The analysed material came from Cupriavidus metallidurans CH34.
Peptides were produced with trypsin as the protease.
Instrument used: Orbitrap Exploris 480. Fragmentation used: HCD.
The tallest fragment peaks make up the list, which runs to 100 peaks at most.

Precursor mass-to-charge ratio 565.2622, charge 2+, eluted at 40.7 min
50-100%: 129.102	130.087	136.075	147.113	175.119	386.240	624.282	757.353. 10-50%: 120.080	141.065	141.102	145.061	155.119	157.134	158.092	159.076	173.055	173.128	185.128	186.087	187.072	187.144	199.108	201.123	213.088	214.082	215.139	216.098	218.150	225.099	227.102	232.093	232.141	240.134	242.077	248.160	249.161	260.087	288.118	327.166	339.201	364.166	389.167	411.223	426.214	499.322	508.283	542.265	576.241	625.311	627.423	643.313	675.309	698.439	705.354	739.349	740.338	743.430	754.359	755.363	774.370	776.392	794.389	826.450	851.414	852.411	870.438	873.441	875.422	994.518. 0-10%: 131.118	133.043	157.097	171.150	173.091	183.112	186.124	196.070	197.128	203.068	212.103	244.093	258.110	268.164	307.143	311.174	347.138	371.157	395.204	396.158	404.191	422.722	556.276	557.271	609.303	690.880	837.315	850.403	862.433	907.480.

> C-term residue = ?
Lysine (K)

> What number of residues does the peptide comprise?
10 residues long.

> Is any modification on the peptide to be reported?
No, none to report.

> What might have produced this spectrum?
DGSINTMYTK, 99%

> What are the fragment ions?
y1	147.113
y2	248.160
y3	411.223
y4	542.265
y5	643.313
y6	757.353
y7	870.438
b2	173.055
b3	260.087
y1-H2O	129.102
y1-NH3	130.087
y6-H2O	739.349
b3-H2O	242.077
a2	145.061
a3	232.093
NTM internal	347.138
TMY internal	396.158
imm(Y)	136.075

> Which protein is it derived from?
Glutamate and aspartate transporter subunit periplasmic-binding component of ABC superfamily (gltI, Q1LRE1), residues 256 to 265.